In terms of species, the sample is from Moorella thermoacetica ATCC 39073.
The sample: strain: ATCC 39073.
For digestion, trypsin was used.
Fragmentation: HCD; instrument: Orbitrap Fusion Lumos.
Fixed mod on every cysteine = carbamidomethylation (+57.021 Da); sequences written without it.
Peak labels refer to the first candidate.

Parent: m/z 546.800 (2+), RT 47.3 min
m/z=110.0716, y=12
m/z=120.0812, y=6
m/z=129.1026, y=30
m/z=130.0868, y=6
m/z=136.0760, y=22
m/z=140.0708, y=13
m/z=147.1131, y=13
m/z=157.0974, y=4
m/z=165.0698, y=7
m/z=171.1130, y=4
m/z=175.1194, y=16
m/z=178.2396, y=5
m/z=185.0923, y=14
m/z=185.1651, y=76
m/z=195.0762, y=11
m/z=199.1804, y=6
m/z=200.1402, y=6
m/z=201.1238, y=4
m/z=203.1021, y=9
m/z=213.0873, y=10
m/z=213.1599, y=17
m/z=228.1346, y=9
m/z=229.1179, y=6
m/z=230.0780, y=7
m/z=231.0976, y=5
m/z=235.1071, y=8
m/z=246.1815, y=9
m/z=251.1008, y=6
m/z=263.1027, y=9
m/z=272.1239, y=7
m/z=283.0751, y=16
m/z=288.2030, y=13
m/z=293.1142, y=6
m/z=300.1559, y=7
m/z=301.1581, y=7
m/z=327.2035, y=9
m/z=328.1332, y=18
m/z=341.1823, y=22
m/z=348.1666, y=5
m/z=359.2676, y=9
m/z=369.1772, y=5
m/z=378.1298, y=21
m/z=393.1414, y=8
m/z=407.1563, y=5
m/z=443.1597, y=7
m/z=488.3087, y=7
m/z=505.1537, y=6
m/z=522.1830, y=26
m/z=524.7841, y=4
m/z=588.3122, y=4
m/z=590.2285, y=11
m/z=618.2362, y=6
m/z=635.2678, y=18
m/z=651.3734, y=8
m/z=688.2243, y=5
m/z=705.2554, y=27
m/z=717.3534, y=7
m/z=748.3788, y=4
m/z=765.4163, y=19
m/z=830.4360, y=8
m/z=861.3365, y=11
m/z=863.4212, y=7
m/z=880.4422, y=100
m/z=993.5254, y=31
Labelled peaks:
y1: 147.11
y2: 246.18
y3: 359.27
y4: 488.31
y5: 651.37
y6: 765.42
y7: 880.44
y8: 993.53
b2: 213.16
y1-H2O: 129.10
y1-NH3: 130.09
y7-NH3: 863.42
a2: 185.17
internal-LD-CO: 201.12
internal-LD: 229.12
internal-DN: 230.08
internal-YE: 293.11
internal-DNY: 393.14
internal-NYE: 407.16
internal-DNYE: 522.18
immonium Y: 136.08
Call: VLDNYEIVK
Certainty: 0.99
Calculated monoisotopic mass: 1091.5863 Da | Intensity explained: 51% | Bond coverage: 8 of 8 | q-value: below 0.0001 | Protein match: Uncharacterized protein (Moth_0366, Q2RLI9) | Precursor neutral mass: 1091.585 Da